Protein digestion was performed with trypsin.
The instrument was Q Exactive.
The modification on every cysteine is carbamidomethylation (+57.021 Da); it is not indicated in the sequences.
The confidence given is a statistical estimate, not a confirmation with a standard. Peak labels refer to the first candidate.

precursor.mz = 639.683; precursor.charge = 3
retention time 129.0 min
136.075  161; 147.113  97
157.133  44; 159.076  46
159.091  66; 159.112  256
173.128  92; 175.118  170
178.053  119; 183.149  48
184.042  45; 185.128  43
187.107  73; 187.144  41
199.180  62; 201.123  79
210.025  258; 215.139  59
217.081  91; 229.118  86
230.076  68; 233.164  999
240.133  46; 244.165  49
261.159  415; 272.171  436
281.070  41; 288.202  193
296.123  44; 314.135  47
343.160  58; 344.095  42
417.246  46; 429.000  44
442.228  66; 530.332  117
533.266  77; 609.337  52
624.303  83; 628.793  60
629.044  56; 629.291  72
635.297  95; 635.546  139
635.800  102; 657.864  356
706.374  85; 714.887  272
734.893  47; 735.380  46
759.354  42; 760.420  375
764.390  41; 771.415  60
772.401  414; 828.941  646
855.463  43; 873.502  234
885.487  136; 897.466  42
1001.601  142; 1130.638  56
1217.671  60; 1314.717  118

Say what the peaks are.
175.118 is y1+ +R; 288.202 is y2+ +L; 417.246 is y3+ +E; 530.332 is y4+ +I; 760.420 is y6+ +TE; 873.502 is y7+ +I; 1001.601 is y8+ +K; 1130.638 is y9+ +E; 1217.671 is y10+ +S; 609.337 is y10++; 1314.717 is y11+ +P; 657.864 is y11++; 714.887 is y12++ +N; 772.401 is y13++ +D; 828.941 is y14++ +I; 885.487 is y15++ +L; 261.159 is b2+ +FL; 706.374 is y12-NH3++; 233.164 is a2+; 187.144 is internal IT-CO; 201.123 is internal ID-CO; 215.139 is internal IT; 217.081 is internal SE; 229.118 is internal ID; 230.076 is internal DN; 296.123 is internal PSE-H2O; 314.135 is internal PSE; 343.160 is internal IDN; 442.228 is internal PSEK

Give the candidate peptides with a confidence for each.
FLIDNPSEKITEIELR
How sure: 0.99

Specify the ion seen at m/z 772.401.
That's y13++ at m/z 772.401, in other words the last 13 residues (DNPSEKITEIELR), charge 2+.